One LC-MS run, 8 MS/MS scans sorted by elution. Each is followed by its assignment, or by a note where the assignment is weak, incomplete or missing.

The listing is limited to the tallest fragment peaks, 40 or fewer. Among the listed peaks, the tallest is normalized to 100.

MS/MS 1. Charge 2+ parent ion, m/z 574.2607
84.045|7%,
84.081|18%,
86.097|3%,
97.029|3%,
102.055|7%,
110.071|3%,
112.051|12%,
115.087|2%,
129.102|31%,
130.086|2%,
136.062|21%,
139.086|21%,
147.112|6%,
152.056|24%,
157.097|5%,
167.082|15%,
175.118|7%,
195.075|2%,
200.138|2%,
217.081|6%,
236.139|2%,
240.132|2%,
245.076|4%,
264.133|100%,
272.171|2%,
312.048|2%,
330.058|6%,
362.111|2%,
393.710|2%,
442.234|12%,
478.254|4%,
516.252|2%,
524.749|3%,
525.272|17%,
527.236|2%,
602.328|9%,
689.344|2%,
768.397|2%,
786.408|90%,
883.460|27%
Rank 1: S(+79.97)PPPSPTTQR
Confidence in the match: 0.85
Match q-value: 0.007
What each peak is: b3-H3PO4 264.13, y7 786.41, y8 883.46, precursor-H3PO4²⁺ 525.27, b2-H3PO4 167.08, y8²⁺ 442.23, y5 602.33, Imm-Q-NH3 84.05, y1 175.12, b3 362.11, y7²⁺ 393.71, y7-H2O 768.40

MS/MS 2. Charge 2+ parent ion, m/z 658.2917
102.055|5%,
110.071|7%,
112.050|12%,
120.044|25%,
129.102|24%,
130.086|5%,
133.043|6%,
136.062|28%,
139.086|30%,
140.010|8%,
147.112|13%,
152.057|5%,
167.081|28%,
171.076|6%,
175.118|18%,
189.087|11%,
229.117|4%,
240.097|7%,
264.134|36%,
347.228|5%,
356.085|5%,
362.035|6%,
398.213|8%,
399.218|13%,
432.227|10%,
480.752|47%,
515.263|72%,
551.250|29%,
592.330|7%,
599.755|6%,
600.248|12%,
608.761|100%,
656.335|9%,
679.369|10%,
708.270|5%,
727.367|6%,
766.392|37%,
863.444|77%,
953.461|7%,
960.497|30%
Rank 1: TSS(+79.97)PPSSSSASLK
Confidence in the match: 0.98
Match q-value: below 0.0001; Organism: Macaca mulatta
What each peak is: y9 863.44, y11-H3PO4²⁺ 515.26, y10²⁺ 480.75, y8 766.39, y10 960.50, y1-H2O 129.10, y1 147.11, b2 189.09, y9²⁺ 432.23, y6 592.33, b2-H2O 171.08, y1-NH3 130.09, y3 347.23, b3 356.09

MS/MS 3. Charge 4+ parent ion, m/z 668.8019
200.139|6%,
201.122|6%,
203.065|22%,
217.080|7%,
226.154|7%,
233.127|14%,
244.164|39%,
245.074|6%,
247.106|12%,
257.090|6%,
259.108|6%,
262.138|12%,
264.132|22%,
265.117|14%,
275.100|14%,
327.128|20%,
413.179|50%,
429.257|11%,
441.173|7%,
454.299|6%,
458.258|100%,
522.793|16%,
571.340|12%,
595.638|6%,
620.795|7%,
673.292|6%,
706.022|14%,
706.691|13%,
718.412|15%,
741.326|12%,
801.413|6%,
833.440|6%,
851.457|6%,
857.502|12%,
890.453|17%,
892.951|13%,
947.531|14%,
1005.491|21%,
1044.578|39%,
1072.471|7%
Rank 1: no reliable match

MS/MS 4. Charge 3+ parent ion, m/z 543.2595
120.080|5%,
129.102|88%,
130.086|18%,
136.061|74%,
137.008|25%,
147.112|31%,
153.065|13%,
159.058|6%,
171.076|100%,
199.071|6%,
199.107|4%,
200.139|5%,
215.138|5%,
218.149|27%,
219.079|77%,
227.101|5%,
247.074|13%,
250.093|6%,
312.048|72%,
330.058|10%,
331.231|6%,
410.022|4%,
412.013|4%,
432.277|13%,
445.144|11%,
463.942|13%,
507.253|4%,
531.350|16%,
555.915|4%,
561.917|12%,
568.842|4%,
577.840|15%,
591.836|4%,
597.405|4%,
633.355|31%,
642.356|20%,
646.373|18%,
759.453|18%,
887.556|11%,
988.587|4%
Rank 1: DMES(+79.97)PTKLDVTLAK
Confidence in the match: 0.95
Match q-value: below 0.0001
What each peak is: y1-H2O 129.10, a2 219.08, y1 147.11, y2 218.15, y12-H3PO4²⁺ 642.36, y6 646.37, y7 759.45, y1-NH3 130.09, y5 531.35, y11-H3PO4²⁺ 577.84, y4 432.28, b2 247.07, y8 887.56, b4-H3PO4 445.14, y3 331.23, y2-H2O 200.14, y9 988.59

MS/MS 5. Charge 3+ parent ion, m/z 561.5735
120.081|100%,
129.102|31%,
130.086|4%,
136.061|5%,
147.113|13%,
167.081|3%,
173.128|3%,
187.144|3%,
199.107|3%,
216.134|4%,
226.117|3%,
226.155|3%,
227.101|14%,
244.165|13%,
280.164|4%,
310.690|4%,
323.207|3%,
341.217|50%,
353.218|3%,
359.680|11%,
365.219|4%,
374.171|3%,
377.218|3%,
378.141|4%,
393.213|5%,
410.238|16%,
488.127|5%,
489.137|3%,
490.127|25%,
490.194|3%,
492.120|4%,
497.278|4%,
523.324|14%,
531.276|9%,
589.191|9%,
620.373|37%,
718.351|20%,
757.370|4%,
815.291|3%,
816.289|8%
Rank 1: no reliable match

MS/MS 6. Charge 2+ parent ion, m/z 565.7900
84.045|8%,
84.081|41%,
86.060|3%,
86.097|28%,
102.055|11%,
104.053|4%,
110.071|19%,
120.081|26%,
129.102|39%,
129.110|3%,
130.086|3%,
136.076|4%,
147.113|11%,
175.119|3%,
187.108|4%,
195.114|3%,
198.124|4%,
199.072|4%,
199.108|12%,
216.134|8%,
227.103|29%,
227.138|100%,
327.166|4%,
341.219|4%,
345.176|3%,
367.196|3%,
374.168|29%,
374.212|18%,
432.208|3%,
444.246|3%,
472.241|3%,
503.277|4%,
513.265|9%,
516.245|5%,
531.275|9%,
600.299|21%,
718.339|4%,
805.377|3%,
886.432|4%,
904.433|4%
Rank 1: no confident match

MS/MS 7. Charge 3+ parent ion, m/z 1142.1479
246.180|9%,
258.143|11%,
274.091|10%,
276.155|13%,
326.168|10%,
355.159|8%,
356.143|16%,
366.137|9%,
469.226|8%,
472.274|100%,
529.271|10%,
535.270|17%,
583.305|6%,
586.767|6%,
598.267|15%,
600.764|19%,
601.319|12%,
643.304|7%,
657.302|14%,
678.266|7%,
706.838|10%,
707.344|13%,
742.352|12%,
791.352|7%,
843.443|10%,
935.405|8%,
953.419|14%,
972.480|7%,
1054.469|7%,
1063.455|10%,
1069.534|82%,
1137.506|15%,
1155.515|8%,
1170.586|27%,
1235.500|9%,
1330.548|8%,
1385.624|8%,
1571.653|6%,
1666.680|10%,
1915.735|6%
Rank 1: GPAESPDEGITTT(+79.97)EGEGEC(+57.02)EQTPEELEPVEK
Confidence in the match: 0.65
Alternatives: GPAESPDEGITT(+79.97)TEGEGEC(+57.02)EQTPEELEPVEK (0.10); GPAESPDEGITTTEGEGEC(+57.02)EQT(+79.97)PEELEPVEK (0.10)
The site of the modification is ambiguous.
What each peak is for the leading candidate: y4 472.27, y9 1069.53, y10 1170.59, y9²⁺ 535.27, internal PEE 356.14, internal PEELE 598.27, b12-H2O 1137.51, b10 953.42, y2 276.16, y5 601.32, y2-H2O 258.14, internal EPV 326.17, y7 843.44, b12 1155.52, b4 355.16, b10-H2O 935.41, internal PEEL 469.23, b11 1054.47, y8 972.48, y5-H2O 583.31

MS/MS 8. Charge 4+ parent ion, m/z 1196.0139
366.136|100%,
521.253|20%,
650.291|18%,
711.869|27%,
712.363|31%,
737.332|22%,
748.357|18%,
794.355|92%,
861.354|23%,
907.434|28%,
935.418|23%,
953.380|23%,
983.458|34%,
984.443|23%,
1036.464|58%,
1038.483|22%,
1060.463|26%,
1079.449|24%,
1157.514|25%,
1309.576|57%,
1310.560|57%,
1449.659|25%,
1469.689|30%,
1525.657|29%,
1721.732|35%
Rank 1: unidentified

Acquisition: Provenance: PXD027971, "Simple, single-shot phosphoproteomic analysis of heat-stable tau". Organisms in this study: Macaca mulatta and Rattus norvegicus. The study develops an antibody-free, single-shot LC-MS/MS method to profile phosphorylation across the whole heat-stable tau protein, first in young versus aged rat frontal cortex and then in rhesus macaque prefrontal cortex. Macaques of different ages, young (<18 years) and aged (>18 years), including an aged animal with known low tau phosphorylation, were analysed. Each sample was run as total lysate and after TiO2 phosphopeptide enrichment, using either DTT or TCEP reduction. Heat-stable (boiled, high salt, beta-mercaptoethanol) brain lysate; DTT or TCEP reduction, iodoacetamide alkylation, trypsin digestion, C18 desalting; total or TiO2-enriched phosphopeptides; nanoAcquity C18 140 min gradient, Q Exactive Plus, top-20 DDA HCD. Recorded for this sample: material: dorsolateral prefrontal cortex; time: 19.5 years of age; age group: aged, low tau phosphorylation; extract: heat-stable fraction, TiO2 phosphopeptide enrichment. Proteolysis: trypsin.